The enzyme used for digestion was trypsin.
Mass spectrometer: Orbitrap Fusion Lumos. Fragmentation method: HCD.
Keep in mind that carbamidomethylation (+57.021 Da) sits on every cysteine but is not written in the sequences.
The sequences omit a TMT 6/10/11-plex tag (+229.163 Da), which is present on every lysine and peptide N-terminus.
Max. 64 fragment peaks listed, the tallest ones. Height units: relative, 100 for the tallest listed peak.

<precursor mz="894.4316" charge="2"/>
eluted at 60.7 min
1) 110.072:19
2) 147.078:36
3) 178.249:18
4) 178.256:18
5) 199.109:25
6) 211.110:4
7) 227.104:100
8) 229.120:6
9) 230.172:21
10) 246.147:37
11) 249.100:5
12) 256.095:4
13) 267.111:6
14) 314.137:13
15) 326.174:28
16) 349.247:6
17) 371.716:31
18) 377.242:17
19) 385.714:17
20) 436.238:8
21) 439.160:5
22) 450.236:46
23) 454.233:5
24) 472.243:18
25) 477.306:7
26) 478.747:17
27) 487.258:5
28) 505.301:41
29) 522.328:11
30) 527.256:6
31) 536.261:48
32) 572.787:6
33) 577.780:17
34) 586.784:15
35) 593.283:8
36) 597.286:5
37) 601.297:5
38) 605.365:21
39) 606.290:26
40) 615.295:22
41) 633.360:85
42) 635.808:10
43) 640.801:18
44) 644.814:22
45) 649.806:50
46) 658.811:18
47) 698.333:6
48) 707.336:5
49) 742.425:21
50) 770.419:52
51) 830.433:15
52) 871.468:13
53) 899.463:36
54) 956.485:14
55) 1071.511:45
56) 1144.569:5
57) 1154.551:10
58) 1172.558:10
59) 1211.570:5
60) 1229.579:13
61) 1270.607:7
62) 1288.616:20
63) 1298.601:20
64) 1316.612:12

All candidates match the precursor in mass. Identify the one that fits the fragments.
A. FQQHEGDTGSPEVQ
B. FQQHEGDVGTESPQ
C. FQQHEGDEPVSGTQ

Choice A, FQQHEGDTGSPEVQ. Looking at matched b and y ions, we get 18 for A, 9 for B and 9 for C.

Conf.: 0.99
What each peak is:
227.104 PE internal
633.360 b3
770.419 b4
649.806 b10-H2O^2
536.261 b7^2
1071.511 b7
505.301 b2
246.147 y2
147.078 y1
899.463 b5
326.174 PEV internal
606.290 b9-H2O^2
199.109 PE-CO internal
615.295 b9^2
230.172 intact tag
742.425 a4
605.365 a3
1288.616 a10
1298.601 b10-H2O
110.072 immonium H
658.811 b10^2
472.243 y4
577.780 b8-H2O^2
377.242 b1
586.784 b8^2
956.485 b6
871.468 a5
314.137 SPE internal
1229.579 b9
1316.612 b10
1154.551 b8-H2O
1172.558 b8
477.306 a2
229.120 y2-NH3
267.111 HE internal
698.333 b11-H2O^2
527.256 b7-H2O^2
349.247 a1
439.160 HEGD internal
249.100 HE-H2O internal
1144.569 a8
454.233 y4-H2O
707.336 b11^2
1211.570 b9-H2O